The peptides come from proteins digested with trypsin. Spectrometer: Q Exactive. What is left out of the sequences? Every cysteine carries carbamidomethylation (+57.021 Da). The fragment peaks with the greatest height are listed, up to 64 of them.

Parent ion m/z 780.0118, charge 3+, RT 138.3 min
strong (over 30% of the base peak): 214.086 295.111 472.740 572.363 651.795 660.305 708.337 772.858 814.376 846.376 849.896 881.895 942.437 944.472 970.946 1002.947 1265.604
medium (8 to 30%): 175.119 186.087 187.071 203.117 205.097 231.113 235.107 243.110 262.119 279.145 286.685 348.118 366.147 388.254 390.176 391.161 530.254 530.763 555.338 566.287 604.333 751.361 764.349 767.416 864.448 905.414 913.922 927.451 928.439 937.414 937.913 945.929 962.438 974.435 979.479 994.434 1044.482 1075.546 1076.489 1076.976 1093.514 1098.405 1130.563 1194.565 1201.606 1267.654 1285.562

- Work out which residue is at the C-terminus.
  Arginine, symbol R.

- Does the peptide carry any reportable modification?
  Yes; oxidation on M8.

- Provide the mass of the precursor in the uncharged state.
  M = (m/z − 1.00728) × 3 = 2337.014 Da.

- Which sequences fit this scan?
  ADFGGQAM(+15.99)ELNEDCPDLRQR
Match confidence: 99%

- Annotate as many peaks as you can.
  175.12 is y1, 186.09 is internal GQ, 187.07 is b2, 205.10 is internal FG, 243.11 is internal GGQ, 262.12 is internal FGG, 286.69 is y4²⁺, 390.18 is internal FGGQ, 391.16 is b4, 472.74 is y7²⁺, 530.25 is y8²⁺, 555.34 is y4-NH3, 572.36 is y4, 651.80 is y10²⁺, 708.34 is y11²⁺, 764.35 is y12-NH3²⁺, 767.42 is y6-NH3, 772.86 is y12²⁺, 814.38 is y13-CH4SO²⁺, 846.38 is y13²⁺, 849.90 is y14-CH4SO²⁺, 881.90 is y14²⁺, 913.92 is y15-CH4SO²⁺, 927.45 is y7-NH3, 937.41 is y15-NH3²⁺, 937.91 is y15-NH3²⁺ iso1, 942.44 is y16-CH4SO²⁺, 944.47 is y7, 945.93 is y15²⁺, 970.95 is y17-CH4SO²⁺, 974.44 is y16²⁺, 994.43 is y17-NH3²⁺, 1002.95 is y17²⁺, 1044.48 is y18-CH4SO²⁺, 1076.49 is y18²⁺, 1285.56 is y10-NH3

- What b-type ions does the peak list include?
  b2 and b4.

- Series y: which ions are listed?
  y1, y4, y7, y8, y10, y11, y12, y13, y14, y15, y16, y17 and y18.

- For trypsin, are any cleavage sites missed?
  The number of missed sites is 1: after R18.

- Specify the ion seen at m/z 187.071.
  At m/z 187.071 the ion is b2, which denotes the first 2 residues (AD), charge 1+.